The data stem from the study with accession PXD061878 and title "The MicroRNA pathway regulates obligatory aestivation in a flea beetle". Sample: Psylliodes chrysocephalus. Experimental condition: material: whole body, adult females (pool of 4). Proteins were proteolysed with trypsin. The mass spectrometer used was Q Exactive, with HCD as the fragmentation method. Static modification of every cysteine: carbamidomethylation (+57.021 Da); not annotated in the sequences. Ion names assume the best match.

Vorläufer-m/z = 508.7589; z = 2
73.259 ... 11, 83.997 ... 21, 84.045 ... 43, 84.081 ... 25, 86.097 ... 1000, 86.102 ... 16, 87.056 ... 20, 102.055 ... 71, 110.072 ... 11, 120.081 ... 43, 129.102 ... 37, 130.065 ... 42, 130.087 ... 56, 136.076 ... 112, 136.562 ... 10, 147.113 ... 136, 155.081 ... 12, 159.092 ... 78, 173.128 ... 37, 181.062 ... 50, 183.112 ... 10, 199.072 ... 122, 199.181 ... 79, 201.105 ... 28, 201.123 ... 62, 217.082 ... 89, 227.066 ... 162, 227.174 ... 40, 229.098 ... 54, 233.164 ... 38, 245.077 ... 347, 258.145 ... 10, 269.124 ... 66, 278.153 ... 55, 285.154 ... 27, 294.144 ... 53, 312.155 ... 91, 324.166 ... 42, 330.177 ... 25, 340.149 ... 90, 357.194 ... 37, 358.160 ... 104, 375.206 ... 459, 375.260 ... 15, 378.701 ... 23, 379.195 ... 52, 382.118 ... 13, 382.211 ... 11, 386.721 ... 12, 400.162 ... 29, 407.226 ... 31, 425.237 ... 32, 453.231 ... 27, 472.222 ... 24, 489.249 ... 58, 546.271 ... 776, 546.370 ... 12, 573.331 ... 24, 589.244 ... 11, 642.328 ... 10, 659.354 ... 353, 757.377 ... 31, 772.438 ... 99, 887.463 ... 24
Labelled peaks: y1+ +K (147.11) | y2+ +M (278.15) | y3+ +P (375.21) | y4+ +N (489.25) | y5+ +G (546.27) | y6+ +L (659.35) | y6++ (330.18) | y7+ +L (772.44) | y7++ (386.72) | y8+ +D (887.46) | b2+ +ED (245.08) | b3+ +L (358.16) | y1-H2O+ (129.10) | y1-NH3+ (130.09) | y3-H2O+ (357.19) | y4-NH3+ (472.22) | y6-NH3+ (642.33) | b2-H2O+ (227.07) | b3-H2O+ (340.15) | b4-H2O+ (453.23) | a1+ (102.06) | a2+ (217.08) | internal LL-CO (199.18) | internal PM-CO (201.11) | internal LL (227.17) | internal PM (229.10) | internal GNP (269.12) | internal LGN (285.15) | internal LGNP (382.21) | internal GNPM (400.16) | imm(E-H2O) (84.05) | imm(K-NH3) (84.08) | imm(L/I) (86.10) | imm(N) (87.06)
Peptide matches:
1. EDLLGNPMK	0.99
PTMs: none; Molecular formula: C43H73N11O15S; Theoretical neutral mass: 1015.5008 Da; Mass error: +2.4 ppm; Matched intensity: 80%; Bonds covered: 8 of 8; Protein's organism: Psylliodes chrysocephalus